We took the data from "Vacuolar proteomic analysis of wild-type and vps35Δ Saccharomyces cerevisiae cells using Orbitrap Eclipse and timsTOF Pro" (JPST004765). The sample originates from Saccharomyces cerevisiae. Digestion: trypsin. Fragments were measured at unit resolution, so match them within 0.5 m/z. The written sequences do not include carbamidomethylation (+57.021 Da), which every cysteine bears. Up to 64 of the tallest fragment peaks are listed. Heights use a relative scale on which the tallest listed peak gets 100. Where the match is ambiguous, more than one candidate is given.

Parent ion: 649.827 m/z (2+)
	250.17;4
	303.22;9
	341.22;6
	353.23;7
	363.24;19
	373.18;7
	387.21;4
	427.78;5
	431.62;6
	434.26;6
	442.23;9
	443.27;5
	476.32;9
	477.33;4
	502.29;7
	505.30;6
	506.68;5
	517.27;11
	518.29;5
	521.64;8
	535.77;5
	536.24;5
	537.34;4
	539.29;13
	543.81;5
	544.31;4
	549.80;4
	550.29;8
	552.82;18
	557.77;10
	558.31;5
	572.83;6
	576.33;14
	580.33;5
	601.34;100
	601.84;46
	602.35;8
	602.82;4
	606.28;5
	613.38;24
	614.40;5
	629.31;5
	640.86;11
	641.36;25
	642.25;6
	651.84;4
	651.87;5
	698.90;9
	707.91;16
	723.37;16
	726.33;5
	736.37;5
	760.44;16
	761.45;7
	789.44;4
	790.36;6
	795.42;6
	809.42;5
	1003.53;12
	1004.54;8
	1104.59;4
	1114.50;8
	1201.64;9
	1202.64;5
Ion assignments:
| m/z | ion |
|---|---|
| 601.34 | y11++ |
| 613.38 | y5+ |
| 363.24 | y3+ |
| 552.82 | y10++ |
| 760.44 | y6+ |
| 539.29 | b6+ |
| 1003.53 | y9+ |
| 640.86 | precursor-H2O++ |
| 1201.64 | y11+ |
| 476.32 | y4+ |
| 1004.54 | y9+ M+1 |
| 502.29 | y9++ |
| 761.45 | y6+ M+1 |
| 353.23 | b4+ |
| 795.42 | a8+ |
| 614.40 | y5+ M+1 |
| 1202.64 | y11+ M+1 |
| 1104.59 | y10+ |
Suggested sequence: PPTGADFHITSR (very high)
PTMs: none; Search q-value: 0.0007; Observed mass: 1297.639 Da; Residues the ladder does not order: A5-D6, T10-R12